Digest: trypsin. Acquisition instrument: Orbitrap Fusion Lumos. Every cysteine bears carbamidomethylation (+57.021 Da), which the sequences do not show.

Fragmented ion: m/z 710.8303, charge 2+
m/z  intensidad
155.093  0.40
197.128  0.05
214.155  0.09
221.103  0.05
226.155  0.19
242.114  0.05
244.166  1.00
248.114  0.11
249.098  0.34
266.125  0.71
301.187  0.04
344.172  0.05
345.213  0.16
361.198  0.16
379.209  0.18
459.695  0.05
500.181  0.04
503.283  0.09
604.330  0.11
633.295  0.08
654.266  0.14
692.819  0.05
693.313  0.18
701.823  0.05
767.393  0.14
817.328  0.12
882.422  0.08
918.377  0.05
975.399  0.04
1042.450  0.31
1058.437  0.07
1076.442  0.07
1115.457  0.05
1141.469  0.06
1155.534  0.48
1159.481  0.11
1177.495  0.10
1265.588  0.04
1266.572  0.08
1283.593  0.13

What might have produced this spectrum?
HQICDYTGTTPK (0.99)

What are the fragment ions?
{"y2": 244.166, "y3": 345.213, "y5": 503.283, "y6": 604.330, "y7": 767.393, "y8": 882.422, "y9": 1042.450, "y10": 1155.534, "y11": 1283.593, "b2": 266.125, "b3": 379.209, "b5": 654.266, "b6": 817.328, "b7": 918.377, "b7^2+": 459.695, "b8": 975.399, "b9": 1076.442, "b10": 1177.495, "y2-18": 226.155, "y11-18": 1265.588, "y11-17": 1266.572, "y11-18^2+": 633.295, "b2-18": 248.114, "b2-17": 249.098, "b3-18": 361.198, "b9-18": 1058.437, "b10-18": 1159.481, "precursor-18^2+": 701.823}

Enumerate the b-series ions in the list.
b2, b3, b5, b6, b7, b8, b9 and b10.